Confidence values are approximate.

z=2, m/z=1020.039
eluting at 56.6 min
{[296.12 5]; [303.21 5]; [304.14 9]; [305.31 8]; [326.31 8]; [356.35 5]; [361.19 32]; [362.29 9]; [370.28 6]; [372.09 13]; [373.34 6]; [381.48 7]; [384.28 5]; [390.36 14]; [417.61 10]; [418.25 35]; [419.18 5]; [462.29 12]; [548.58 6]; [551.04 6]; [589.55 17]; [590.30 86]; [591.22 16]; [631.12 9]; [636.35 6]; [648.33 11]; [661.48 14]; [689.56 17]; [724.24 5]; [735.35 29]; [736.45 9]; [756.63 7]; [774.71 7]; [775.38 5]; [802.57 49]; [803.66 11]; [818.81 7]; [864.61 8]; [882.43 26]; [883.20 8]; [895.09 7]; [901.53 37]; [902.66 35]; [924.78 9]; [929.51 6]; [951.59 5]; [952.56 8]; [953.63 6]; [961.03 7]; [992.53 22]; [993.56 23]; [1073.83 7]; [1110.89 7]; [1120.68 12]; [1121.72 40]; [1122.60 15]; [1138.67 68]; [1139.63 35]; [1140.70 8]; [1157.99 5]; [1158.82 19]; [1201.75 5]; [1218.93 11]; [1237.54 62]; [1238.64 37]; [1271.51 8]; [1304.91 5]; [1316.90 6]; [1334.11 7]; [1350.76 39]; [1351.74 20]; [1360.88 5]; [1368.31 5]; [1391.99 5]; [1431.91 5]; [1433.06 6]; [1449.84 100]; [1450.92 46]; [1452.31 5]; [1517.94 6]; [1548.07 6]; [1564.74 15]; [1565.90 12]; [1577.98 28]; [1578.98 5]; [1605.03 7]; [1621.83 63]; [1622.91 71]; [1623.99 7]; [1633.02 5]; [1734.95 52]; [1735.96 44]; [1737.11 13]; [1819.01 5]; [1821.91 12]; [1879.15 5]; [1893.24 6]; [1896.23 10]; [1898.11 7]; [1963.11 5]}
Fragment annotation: 304.14 y2 +ER; 361.19 y3 +G; 462.29 y4 +T; 648.33 y6 +GE; 735.35 y7 +S; 882.43 y8 +F; 1138.67 y10 +QQ; 1237.54 y11 +V; 1350.76 y12 +L; 1449.84 y13 +V; 1564.74 y14 +D; 1621.83 y15 +G; 418.25 b1 +(itraq8)-I; 590.30 b3 +GD; 689.56 b4 +V; 802.57 b5 +L; 901.53 b6 +V; 1304.91 b9 +QQF; 1391.99 b10 +S; 1577.98 b12 +GE; 992.53 y9-H2O; 993.56 y9-NH3; 1120.68 y10-H2O; 390.36 a1; 661.48 a4; 362.29 y3 M+1; 419.18 b1 M+1; 736.45 y7 M+1; 803.66 b5 M+1; 1139.63 y10 M+1; 1238.64 y11 M+1; 1351.74 y12 M+1; 1450.92 y13 M+1; 1565.90 y14 M+1; 1578.98 b12 M+1; 1622.91 y15 M+1
Potential peptides:
  (itraq8)-IGDVLVQQFSGETGER | 0.99
Chemical formula: C81[13C]7H143N24[15N]O30; Calculated monoisotopic mass: 2038.0638 Da

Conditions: Taxonomy: Rattus rattus. Recorded for this sample: material: INS-1E insulinoma cells; strain: INS-1E. The proteins had been digested by trypsin. The mass spectrometer used was LTQ Orbitrap Velos, with CID as the fragmentation method. MS2 resolution: low (0.5 m/z tolerance).